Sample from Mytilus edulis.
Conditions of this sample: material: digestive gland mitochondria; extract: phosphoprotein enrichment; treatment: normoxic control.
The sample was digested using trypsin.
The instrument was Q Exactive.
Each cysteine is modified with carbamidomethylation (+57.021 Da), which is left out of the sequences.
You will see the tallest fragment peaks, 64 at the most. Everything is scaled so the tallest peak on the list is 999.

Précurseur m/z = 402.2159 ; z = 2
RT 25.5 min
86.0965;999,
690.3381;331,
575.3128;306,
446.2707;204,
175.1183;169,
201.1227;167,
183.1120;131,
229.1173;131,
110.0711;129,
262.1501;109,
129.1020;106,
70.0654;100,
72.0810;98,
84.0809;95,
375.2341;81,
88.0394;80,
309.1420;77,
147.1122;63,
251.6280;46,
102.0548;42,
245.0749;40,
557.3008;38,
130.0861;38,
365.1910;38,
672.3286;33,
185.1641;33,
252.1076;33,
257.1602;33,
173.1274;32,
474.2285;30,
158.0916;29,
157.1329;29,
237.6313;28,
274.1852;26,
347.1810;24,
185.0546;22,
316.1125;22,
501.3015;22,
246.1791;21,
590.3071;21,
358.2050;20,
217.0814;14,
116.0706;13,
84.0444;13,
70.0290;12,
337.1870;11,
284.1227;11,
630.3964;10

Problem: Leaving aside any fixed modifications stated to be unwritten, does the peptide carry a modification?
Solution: No modification to report.

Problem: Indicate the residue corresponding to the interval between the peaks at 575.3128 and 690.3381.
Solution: The step is 115.0253; aspartate (D) has residue mass 115.0269 and matches it.

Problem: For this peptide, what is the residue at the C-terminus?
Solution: Arginine [R].

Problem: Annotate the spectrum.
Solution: y1 = 175.1183 | y2 = 274.1852 | y3 = 375.2341 | y4 = 446.2707 | y5 = 575.3128 | y6 = 690.3381 | b2 = 229.1173 | y1-NH3 = 158.0916 | y2-NH3 = 257.1602 | y3-NH3 = 358.2050 | y5-H2O = 557.3008 | y6-H2O = 672.3286 | a2 = 201.1227 | internal-DE-CO = 217.0814 | internal-DE = 245.0749 | internal-DEA = 316.1125 | V immonium = 72.0810 | E-H2O immonium = 84.0444 | L/I immonium = 86.0965 | D immonium = 88.0394 | E immonium = 102.0548

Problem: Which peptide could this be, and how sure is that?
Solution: LDEATVR [firm]

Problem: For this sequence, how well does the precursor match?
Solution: The calculated m/z equals 402.2165; accordingly, the error equals -1.5 ppm.

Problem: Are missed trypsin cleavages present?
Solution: The peptide contains none.